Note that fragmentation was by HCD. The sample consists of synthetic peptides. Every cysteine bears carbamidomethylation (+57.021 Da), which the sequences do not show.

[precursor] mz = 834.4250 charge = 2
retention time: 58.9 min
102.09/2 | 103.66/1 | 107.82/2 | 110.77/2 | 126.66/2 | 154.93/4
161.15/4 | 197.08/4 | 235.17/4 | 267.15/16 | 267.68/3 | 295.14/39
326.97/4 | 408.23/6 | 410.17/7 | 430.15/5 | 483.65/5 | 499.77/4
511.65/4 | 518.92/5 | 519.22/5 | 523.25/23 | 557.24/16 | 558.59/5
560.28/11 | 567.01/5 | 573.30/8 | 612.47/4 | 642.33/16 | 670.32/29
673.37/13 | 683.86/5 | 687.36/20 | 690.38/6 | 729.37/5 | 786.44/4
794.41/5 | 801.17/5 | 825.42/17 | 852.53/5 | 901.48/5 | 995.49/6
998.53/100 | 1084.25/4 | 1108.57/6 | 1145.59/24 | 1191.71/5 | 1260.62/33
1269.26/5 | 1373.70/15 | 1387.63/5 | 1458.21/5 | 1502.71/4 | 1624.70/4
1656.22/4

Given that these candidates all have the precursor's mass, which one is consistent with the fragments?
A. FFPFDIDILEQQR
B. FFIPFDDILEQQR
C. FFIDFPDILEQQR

Option C, FFIDFPDILEQQR.

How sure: 0.99
Peak annotations: 560.28: y4, 673.37: y5, 786.44: y6, 901.48: y7, 998.53: y8, 499.77: y8^2, 1145.59: y9, 573.30: y9^2, 1260.62: y10, 1373.70: y11, 687.36: y11^2, 295.14: b2, 408.23: b3, 523.25: b4, 670.32: b5, 995.49: b8, 1108.57: b9, 267.15: a2, 642.33: a5, 825.42: prec-H2O^2